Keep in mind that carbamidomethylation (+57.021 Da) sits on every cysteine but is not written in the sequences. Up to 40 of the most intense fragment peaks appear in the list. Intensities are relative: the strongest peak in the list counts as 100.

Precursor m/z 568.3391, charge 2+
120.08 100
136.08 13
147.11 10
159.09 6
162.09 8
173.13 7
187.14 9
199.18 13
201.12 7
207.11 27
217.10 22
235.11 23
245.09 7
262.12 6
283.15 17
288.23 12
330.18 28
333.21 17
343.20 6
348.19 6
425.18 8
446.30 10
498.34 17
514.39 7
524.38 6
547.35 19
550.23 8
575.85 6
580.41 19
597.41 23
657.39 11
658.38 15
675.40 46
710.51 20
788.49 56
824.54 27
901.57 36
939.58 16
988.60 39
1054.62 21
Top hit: FSLLQTLSVK [99%]
Theoretical neutral mass: 1134.6649 Da
Error: -1.1 ppm
Cleavages seen: 8 of 9
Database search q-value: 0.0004
Protein match: Myb-binding protein 1A (Mybbp1a, Q7TPV4)
Position in protein: 516-525
Taxon: Mus musculus
Residues the ladder does not order: S8-V9
Fragment annotation: [(147.11, "y1"), (333.21, "y3"), (446.30, "y4"), (547.35, "y5"), (675.40, "y6"), (788.49, "y7"), (901.57, "y8"), (988.60, "y9"), (235.11, "b2"), (348.19, "b3"), (657.39, "y6-H2O"), (658.38, "y6-NH3"), (217.10, "b2-H2O"), (330.18, "b3-H2O"), (207.11, "a2"), (173.13, "SL-CO internal"), (201.12, "SL internal"), (343.20, "LQT internal"), (120.08, "imm. F")]

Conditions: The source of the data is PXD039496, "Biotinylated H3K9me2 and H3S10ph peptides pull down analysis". In terms of species, the sample is from Mus musculus. Conditions of this sample: strain: EGFP-SSC cell line; material: spermatogonial stem cell lysate; treatment: H3S10ph peptide bait; time: 48 h differentiation co-culture; extract: biotin-streptavidin peptide pull-down, on-bead digest. Proteolysis was carried out with trypsin. The measurements were made on Orbitrap Fusion Lumos. Fragment peaks have been charge-reduced to 1+ wherever their charge could be determined.